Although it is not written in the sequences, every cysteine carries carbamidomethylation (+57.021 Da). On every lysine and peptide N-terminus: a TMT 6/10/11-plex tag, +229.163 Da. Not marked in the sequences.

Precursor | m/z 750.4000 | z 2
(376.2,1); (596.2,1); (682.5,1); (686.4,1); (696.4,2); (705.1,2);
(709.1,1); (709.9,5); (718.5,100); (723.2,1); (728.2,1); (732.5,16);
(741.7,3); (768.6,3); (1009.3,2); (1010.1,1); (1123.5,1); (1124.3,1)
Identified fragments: nothing assigned
Best match: no confident match

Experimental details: This sample is of Saccharomyces cerevisiae origin. Experimental condition: run type: fraction series; method: TMT 2-plex, multinotch SPS-MS3, Orbitrap Fusion; fraction: fraction 16. Fragment m/z values are accurate only to about 0.5.